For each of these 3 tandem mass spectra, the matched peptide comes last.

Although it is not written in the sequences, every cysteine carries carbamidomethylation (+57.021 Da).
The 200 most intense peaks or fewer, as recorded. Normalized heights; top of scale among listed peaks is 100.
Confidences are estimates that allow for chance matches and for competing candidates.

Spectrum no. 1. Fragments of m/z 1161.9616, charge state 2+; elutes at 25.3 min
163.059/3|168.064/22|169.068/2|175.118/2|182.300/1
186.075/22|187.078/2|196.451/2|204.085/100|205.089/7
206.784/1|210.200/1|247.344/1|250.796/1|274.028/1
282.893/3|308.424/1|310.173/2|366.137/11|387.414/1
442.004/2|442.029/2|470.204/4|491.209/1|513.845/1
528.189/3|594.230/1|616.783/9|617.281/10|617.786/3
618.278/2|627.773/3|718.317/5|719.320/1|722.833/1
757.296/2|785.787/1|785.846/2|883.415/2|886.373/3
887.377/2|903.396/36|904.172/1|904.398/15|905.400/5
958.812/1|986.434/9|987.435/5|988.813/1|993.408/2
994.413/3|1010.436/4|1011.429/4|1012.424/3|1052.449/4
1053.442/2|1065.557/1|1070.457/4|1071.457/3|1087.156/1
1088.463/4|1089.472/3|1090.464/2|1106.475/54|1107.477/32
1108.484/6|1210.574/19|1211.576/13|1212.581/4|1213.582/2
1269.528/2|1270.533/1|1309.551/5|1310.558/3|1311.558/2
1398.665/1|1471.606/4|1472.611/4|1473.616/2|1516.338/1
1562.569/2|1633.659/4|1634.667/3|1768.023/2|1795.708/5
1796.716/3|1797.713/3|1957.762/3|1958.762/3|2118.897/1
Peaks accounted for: oxonium HexNAc-2H2O (168.064) | oxonium HexNAc-2H2O 13C (169.068) | oxonium HexNAc-H2O (186.075) | oxonium HexNAc-H2O 13C (187.078) | oxonium HexNAc (204.085) | oxonium HexNAc 13C (205.089) | y2 (310.173) | oxonium HexHexNAc (366.137) | y3 (470.204) | oxonium Hex2HexNAc (528.189) | b5 (594.230) | y4 (617.281) | y5 (718.317) | y5 13C (719.320) | b6 (757.296) | Y0 (903.396) | Y0 13C (904.398) | Y0 13C2 (905.400) | Y1 (1106.475) | Y1 13C (1107.477) | Y1 13C2 (1108.484) | Y2 (1309.551) | Y2 13C (1310.558) | Y2 13C2 (1311.558) | Y3 (1471.606) | Y3 13C (1472.611) | Y3 13C2 (1473.616) | Y4 (1633.659) | Y4 13C (1634.667) | Y5 (1795.708) | Y5 13C (1796.716) | Y5 13C2 (1797.713)
Proposed sequence: N(HexNAc3Hex5)ATFCYK
Confidence in the match: 0.90
Modified residues: an N-glycan of composition HexNAc3Hex5 on N1
Chemical formula: C94H147N13O52S
Theoretical neutral mass: 2321.8979 Da
Bonds covered: 5 of 6

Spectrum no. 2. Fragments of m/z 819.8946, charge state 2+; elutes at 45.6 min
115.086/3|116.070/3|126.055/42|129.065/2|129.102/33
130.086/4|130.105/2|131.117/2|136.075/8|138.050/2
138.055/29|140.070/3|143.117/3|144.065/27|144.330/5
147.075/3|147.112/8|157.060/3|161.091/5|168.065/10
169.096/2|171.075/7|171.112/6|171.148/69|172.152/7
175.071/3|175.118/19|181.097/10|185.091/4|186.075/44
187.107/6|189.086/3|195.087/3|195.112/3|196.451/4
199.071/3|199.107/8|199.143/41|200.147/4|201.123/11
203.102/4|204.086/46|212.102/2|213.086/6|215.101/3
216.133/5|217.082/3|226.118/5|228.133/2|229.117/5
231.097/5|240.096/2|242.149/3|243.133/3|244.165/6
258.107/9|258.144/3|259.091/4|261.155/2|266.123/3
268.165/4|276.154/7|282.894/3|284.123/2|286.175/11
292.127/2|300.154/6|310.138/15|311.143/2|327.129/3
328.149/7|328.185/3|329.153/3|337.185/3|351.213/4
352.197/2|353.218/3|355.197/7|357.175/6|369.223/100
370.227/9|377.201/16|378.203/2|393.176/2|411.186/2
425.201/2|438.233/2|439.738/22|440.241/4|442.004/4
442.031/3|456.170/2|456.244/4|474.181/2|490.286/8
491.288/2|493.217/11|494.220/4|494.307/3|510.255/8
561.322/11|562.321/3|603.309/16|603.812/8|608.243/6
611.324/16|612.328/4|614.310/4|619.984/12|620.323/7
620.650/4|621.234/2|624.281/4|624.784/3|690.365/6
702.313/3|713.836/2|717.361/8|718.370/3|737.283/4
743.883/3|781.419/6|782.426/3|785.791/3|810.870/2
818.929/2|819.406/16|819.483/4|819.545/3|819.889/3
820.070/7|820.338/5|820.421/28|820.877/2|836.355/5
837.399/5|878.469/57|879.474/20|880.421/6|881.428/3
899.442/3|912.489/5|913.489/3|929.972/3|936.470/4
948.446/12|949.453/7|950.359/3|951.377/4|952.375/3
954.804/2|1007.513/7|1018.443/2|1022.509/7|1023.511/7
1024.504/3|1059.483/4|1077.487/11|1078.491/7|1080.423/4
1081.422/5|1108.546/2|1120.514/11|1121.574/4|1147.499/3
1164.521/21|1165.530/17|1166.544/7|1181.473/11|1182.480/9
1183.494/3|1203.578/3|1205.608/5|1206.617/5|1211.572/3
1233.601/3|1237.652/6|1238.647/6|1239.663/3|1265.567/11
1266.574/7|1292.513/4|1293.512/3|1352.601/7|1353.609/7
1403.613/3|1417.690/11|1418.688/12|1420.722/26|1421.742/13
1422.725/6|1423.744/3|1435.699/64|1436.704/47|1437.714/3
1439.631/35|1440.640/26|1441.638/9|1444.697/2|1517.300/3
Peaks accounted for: oxonium HexNAc fragment (138.055) | oxonium HexNAc fragment (144.065) | oxonium HexNAc-2H2O (168.065) | internal TP-CO (171.112) | y1 (175.118) | internal TP-H2O (181.097) | oxonium HexNAc-H2O (186.075) | internal PP (195.112) | internal TP (199.107) | internal LS (201.123) | a2 (203.102) | oxonium HexNAc (204.086) | b2-H2O (213.086) | b2 (231.097) | a3 (300.154) | b3-H2O (310.138) | b3-H2O 13C (311.143) | b3 (328.149) | b3 13C (329.153) | y3-H2O (351.213) | y3 (369.223) | y3 13C (370.227) | internal PTEP (425.201) | y8++ (439.738) | y8++ 13C (440.241) | internal PPLSD (510.255) | y11++ (603.309) | y11++ 13C (603.812) | y7 (781.419) | y7 13C (782.426) | p++ (819.889) | y8 (878.469) | y8 13C (879.474) | y9 (1007.513) | y11 (1205.608) | y11 13C (1206.617) | Y0 (1435.699) | Y0 13C (1436.704) | Y0 13C2 (1437.714)
Proposed sequence: ETPTEPPLSDPPR, carrying O-linked sugar of composition HexNAc1 (+203.079 Da) at an undetermined site
Confidence in the match: 0.90

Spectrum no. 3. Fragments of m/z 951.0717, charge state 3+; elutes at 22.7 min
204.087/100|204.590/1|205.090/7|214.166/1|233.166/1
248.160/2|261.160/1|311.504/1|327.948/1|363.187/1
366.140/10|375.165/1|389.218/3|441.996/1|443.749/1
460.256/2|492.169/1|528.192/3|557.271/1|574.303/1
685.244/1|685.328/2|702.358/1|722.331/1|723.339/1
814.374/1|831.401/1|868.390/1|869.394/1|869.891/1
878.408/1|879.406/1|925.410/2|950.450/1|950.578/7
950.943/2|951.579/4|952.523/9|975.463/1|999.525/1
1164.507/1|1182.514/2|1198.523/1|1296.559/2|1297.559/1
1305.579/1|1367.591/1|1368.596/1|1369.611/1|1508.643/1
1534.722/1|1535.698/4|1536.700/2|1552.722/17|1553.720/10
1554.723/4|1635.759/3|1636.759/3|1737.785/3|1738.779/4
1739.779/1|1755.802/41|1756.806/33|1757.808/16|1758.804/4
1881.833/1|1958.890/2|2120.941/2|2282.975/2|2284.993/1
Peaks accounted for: oxonium HexNAc (204.087) | oxonium HexNAc 13C (205.090) | a2 (233.166) | y2 (248.160) | y3 (363.187) | oxonium HexHexNAc (366.140) | b3 (389.218) | b4 (460.256) | oxonium Hex2HexNAc (528.192) | b5 (574.303) | b6-NH3 (685.328) | y7 (722.331) | y7 13C (723.339) | b7-NH3 (814.374) | Y1++ (878.408) | y11 (1164.507) | b12 (1305.579) | Y0 (1552.722) | Y0 13C (1553.720) | Y0 13C2 (1554.723) | Y1 (1755.802) | Y1 13C (1756.806) | Y1 13C2 (1757.808) | Y1 13C3 (1758.804) | Y2 (1958.890) | Y3 (2120.941) | Y4 (2282.975)
Proposed sequence: LFQANQEGSTN(HexNAc4Hex3)DTK
Confidence in the match: 0.90
Modified residues: an N-glycan of composition HexNAc4Hex3 on N11
Chemical formula: C114H183N23O61
Theoretical neutral mass: 2850.1925 Da
Bonds covered: 6 of 13

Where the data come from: The sample is from Sparus aurata. The sample was digested using trypsin. Instrument: Q Exactive.